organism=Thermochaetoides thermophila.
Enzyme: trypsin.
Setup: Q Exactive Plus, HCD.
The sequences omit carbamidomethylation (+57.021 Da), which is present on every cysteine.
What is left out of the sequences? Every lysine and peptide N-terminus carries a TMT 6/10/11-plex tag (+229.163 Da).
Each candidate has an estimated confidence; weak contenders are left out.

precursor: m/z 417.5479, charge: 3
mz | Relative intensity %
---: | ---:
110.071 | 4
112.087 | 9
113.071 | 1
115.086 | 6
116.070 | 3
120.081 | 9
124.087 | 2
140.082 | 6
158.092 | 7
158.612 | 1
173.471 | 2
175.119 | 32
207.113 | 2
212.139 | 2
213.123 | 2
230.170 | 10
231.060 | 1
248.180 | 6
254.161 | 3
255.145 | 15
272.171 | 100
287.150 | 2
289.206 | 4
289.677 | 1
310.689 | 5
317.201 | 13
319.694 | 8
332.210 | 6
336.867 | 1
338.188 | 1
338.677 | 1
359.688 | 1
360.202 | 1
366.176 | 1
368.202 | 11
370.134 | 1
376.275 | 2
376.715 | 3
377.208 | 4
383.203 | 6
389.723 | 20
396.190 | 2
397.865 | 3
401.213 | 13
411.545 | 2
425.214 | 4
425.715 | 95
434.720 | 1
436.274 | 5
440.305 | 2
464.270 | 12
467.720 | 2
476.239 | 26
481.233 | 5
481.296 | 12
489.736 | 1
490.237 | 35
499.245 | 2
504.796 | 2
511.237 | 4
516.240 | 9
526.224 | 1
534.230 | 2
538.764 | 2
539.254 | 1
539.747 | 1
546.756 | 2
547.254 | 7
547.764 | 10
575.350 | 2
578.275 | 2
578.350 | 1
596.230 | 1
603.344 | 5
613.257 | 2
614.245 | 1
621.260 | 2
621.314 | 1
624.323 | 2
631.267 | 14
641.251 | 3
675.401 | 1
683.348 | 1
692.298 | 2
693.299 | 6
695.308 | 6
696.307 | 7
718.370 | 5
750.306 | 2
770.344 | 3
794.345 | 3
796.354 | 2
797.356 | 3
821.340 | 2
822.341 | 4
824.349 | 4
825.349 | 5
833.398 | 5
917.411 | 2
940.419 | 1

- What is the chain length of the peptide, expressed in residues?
  Residue count: 8.

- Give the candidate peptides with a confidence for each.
  SFRDDEPR
Certainty: 99%

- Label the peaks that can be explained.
  m/z 112.087: immonium R-NH3
m/z 120.081: immonium F
m/z 158.092: y1-NH3
m/z 175.119: y1
m/z 230.170: cleaved tag
m/z 231.060: int(DD)
m/z 254.161: y2-H2O
m/z 255.145: y2-NH3
m/z 272.171: y2
m/z 289.206: a1
m/z 310.689: b3^2
m/z 317.201: b1
m/z 359.688: b4-NH3^2
m/z 368.202: b4^2
m/z 383.203: y3-H2O
m/z 401.213: y3
m/z 411.545: p-H2O^3
m/z 425.715: b5^2
m/z 436.274: a2
m/z 464.270: b2
m/z 467.720: y7^2
m/z 481.233: b6-H2O^2
m/z 490.237: b6^2
m/z 516.240: y4
m/z 534.230: int(FRDD)
m/z 538.764: b7^2
m/z 603.344: b3-NH3
m/z 613.257: y5-H2O
m/z 614.245: y5-NH3
m/z 631.267: y5
m/z 718.370: b4-NH3
m/z 770.344: y6-NH3
m/z 833.398: b5-NH3
m/z 917.411: y7-NH3

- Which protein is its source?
  Putative RNA binding protein (CTHT_0067200, G0SGQ6, Chaetomium thermophilum), residues 46 to 53.

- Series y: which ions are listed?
  y1, y2, y3, y4, y5 and y7.

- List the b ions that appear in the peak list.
  b1, b2, b3, b4, b5, b6 and b7.